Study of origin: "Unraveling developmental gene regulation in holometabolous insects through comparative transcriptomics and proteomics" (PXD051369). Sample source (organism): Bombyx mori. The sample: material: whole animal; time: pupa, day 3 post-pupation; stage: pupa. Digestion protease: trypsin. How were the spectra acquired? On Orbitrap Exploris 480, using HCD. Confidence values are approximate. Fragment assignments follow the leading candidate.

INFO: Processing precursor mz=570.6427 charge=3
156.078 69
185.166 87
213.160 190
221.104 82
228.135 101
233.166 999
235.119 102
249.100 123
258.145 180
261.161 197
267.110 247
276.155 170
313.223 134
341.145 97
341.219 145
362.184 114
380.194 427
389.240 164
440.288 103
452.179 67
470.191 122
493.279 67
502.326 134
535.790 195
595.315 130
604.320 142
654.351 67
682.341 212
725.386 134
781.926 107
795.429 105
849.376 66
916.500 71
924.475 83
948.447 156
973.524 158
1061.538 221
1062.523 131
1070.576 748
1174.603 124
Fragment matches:
| m/z | ion |
|---|---|
| 276.155 | y2 +EK |
| 389.240 | y3 +L |
| 502.326 | y4 +L |
| 916.500 | y8 |
| 973.524 | y9 +G |
| 1070.576 | y10 +P |
| 535.790 | y10²⁺ |
| 604.320 | y11²⁺ +H |
| 725.386 | y13²⁺ +LE |
| 781.926 | y14²⁺ +L |
| 261.161 | b2 +FL |
| 258.145 | y2-H2O |
| 595.315 | y11-H2O²⁺ |
| 233.166 | a2 |
| 185.166 | int. VL-CO |
| 213.160 | int. VL |
| 235.119 | int. HP |
| 249.100 | int. EH-H2O |
| 267.110 | int. EH |
| 341.145 | int. PGGE |
| 362.184 | int. LEH-H2O |
| 380.194 | int. LEH |
| 470.191 | int. PGGEE |
| 493.279 | int. LLEH |
Leading candidate: FLLEHPGGEEVLLEK
Probability correct: 0.99
Alternative assignments: none close
PTMs: none | Theoretical neutral mass: 1708.9036 Da | Mass error: +1.6 ppm | Bond coverage: 9 of 14 | From protein: Cytochrome b5 (A0A8R2API1) | Protein's organism: Bombyx mori